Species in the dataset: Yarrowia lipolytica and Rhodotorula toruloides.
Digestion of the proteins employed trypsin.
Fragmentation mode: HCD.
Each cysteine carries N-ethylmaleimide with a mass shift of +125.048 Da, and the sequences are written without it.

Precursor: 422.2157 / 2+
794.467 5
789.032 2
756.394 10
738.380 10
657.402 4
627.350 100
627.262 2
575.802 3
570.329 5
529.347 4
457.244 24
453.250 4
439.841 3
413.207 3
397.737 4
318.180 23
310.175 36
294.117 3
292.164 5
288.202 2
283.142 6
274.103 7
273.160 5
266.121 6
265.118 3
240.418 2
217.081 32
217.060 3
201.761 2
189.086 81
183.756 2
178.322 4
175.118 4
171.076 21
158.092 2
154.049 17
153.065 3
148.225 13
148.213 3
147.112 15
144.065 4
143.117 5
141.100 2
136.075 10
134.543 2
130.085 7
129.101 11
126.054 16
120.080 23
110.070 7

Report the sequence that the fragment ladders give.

Since the precursor at m/z 422.2157 has charge 2+, its neutral mass is 842.417 Da.

y-ion series, C-terminus onward, starting at 19.018 (water plus a proton):
y1 147.112: +128.094 = K
y2 310.175: +163.063 = Y
y3 457.244: +147.069 = F
y4 570.329: +113.085 = L/I
y5 627.350: +57.021 = G
y6 756.394: +129.044 = E
From: last y ion; to: whole peptide (MH+); difference: 87.03 = S

b series | from N-terminus | start H+ (1.007):
b2 217.081: +216.074 = a mass that would fit D + T, or E + S
b3 274.103: +57.022 = G

Peptide matched to the spectrum: SEGLFYK, computed mass 842.417 Da. These steps cannot tell L from I.

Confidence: 99%
Interpreted peaks:
| m/z | ion |
|---|---|
| 147.112 | y1 |
| 310.175 | y2 |
| 457.244 | y3 |
| 570.329 | y4 |
| 627.350 | y5 |
| 756.394 | y6 |
| 217.081 | b2 |
| 274.103 | b3 |
| 129.101 | y1-H2O |
| 130.085 | y1-NH3 |
| 292.164 | y2-H2O |
| 738.380 | y6-H2O |
| 189.086 | a2 |
| 413.207 | p-H2O++ |
| 318.180 | int GLF |
| 120.080 | F immonium |
| 136.075 | Y immonium |